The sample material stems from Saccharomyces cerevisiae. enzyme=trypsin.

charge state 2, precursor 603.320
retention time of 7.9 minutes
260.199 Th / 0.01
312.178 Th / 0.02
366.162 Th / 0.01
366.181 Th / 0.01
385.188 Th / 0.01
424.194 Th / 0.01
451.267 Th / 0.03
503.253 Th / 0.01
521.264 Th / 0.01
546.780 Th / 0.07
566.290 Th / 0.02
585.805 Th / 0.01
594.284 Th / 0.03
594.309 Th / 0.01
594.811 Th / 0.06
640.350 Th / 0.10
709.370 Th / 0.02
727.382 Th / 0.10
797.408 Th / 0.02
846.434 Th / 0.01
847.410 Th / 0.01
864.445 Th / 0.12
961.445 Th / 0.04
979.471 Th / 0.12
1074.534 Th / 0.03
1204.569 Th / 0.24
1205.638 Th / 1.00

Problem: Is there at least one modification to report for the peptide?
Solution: None to report.

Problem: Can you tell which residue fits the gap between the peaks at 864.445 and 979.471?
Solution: Observed 115.026, residue mass 115.027, matched to aspartate (D).

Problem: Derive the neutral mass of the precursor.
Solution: 1204.625 Da = 2 × (m/z − 1.00728).

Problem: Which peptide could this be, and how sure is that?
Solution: LLDHSSQLHR - confident, 99%

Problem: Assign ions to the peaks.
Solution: 312.178 = y2 | 640.350 = y5 | 727.382 = y6 | 864.445 = y7 | 979.471 = y8 | 546.780 = y9(2+) | 566.290 = b5 | 709.370 = y6-H2O | 846.434 = y7-H2O | 847.410 = y7-NH3 | 961.445 = y8-H2O | 1074.534 = y9-H2O | 594.309 = parent-H2O(2+) | 594.811 = parent-NH3(2+) | 1205.638 = parent

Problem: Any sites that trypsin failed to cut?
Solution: No missed cleavages.

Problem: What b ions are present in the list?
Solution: b5.

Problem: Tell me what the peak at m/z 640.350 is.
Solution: Ion: y5. m/z: 640.350. Corresponds to the last 5 residues (SQLHR), charge 1+.